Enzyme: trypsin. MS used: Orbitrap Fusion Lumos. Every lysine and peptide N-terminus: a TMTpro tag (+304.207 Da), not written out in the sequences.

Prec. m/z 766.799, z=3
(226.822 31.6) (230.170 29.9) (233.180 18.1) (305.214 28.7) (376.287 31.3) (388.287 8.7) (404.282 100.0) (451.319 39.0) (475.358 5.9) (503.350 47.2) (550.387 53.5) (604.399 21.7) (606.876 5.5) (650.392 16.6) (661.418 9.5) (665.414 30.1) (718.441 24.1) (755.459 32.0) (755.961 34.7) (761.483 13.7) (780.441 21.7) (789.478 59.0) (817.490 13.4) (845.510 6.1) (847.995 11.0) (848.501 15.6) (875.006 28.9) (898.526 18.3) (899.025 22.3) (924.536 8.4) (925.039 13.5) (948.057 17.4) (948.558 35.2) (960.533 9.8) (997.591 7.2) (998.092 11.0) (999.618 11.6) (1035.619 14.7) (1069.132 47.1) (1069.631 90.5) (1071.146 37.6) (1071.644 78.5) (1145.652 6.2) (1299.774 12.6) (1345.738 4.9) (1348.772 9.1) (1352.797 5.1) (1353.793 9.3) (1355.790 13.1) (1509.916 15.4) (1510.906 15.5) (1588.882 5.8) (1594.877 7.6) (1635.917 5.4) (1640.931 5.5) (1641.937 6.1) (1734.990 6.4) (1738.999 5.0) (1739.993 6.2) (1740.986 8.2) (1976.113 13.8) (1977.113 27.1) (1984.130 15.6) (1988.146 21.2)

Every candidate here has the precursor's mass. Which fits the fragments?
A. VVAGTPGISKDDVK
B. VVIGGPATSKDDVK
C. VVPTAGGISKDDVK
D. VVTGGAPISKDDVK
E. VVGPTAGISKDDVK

Candidate D, VVTGGAPISKDDVK.

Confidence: 0.99
Fragment ions:
451.32,y1
550.39,y2
665.41,y3
780.44,y4
606.88,y5²⁺
1299.77,y6
650.39,y6²⁺
1509.92,y8
755.46,y8²⁺
848.00,y11²⁺
898.53,y12²⁺
948.06,y13²⁺
404.28,b1
503.35,b2
604.40,b3
661.42,b4
718.44,b5
789.48,b6
999.62,b8
817.49,b11²⁺
875.01,b12²⁺
924.54,b13²⁺
376.29,a1
475.36,a2
761.48,a6
845.51,int. PISKD
960.53,int. PISKDD
305.21,cleaved tag
755.96,y8²⁺+i
848.50,y11²⁺+i
899.03,y12²⁺+i
925.04,b13²⁺+i
948.56,y13²⁺+i
1510.91,y8+i